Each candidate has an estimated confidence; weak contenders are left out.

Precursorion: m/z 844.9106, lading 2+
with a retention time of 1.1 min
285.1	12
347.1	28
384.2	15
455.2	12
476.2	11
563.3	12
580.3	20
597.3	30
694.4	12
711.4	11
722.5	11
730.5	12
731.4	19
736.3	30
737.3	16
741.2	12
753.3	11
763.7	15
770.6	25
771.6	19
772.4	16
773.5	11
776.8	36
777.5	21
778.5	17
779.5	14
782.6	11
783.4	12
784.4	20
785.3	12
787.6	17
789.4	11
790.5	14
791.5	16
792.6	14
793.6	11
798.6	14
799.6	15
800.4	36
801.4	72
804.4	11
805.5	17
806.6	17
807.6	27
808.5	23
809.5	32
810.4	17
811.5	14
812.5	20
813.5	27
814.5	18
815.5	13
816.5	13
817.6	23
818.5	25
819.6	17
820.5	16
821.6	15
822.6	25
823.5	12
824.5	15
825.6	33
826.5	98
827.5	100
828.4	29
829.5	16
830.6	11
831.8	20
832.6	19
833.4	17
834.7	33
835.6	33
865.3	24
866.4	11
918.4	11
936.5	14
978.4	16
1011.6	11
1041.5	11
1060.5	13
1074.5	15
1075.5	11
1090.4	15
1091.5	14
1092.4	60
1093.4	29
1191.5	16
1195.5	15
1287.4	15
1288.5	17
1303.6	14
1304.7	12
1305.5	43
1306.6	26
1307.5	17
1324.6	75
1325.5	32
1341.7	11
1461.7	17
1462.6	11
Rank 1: NLGVNVNLENQEW(+31.99)K (0.90)
Modifications: dioxidation on W13
Chemical formula: C72H113N21O26
Calculated monoisotopic mass: 1687.8166 Da
Intensity explained: 30%
Bonds covered: 10 of 13
Residues the ladder does not order: N1-L2, N10-Q11, W13-K14
Fragment assignments: y5 (736.3) | y6 (865.3) | y7 (978.4) | y8 (1092.4) | y9 (1191.5) | y10 (1305.5) | y12 (1461.7) | y12++ (731.4) | b3 (285.1) | b4 (384.2) | b6 (597.3) | b8 (824.5) | b11 (1195.5) | b12 (1324.6) | y2-H2O (347.1) | y3-H2O (476.2) | y8-H2O (1074.5) | y10-NH3 (1288.5) | b6-NH3 (580.3) | b7-NH3 (694.4) | precursor-H2O++ (835.6) | y5 M+1 (737.3) | y6 M+1 (866.4) | y8-H2O M+1 (1075.5) | y8 M+1 (1093.4) | b12 M+1 (1325.5) | y12 M+1 (1462.6)

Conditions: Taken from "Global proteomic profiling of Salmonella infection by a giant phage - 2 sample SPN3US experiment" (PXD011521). The proteins were cleaved with trypsin. These spectra were measured on LTQ Orbitrap Velos. MS2 resolution: low (0.5 m/z tolerance).